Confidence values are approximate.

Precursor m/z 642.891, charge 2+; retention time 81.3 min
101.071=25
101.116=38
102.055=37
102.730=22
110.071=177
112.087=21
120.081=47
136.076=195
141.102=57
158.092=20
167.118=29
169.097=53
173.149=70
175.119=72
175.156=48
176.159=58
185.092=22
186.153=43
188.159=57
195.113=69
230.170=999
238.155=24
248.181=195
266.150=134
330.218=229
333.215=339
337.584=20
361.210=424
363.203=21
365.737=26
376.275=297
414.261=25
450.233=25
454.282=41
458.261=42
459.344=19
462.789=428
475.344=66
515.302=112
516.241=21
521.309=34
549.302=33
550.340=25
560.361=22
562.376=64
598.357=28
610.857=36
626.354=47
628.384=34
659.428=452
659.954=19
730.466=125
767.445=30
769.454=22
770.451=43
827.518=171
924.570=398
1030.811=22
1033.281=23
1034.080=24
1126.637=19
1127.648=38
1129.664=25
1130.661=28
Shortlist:
- [TMT6plex]-MPPAPSVK[TMT6plex]	almost certain, 99%
Theoretical neutral mass: 1283.7677 Da
Bonds covered: 7 of 7
Source protein: BAR/IMD domain-containing adapter protein 2-like 1 (Baiap2l1, Q9DBJ3)
Species: Mus musculus
Measured neutral mass: 1283.767 Da
Order not shown by the fragments: none
Peak annotations: 230.170 is cleaved tag, 659.428 is y4+, 462.789 is y7++, 361.210 is b1+, 924.570 is y7+, 333.215 is a1+, 376.275 is y1+, 330.218 is y4++, 827.518 is y6+, 266.150 is internal PPA, 730.466 is y5+, 195.113 is internal PP, 475.344 is y2+, 562.376 is y3+, 141.102 is internal PA-CO, 169.097 is internal PA, 626.354 is b4+, 458.261 is b2+, 549.302 is internal PPAPSV, 167.118 is internal PP-CO, 598.357 is a4+, 365.737 is y5++, 414.261 is y6++, 450.233 is internal PPAPS, 185.092 is internal PS, 363.203 is internal PPAP

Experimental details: Taxon: Mus musculus. Recorded for this sample: material: primary lung fibroblasts; tmt channels: control, hypoosmotic, hyperosmotic, low temperature, high temperature (duplicates) mixed in one run. Protein digestion was performed with trypsin. The fragmentation method was HCD, and the measurements were made on Q Exactive.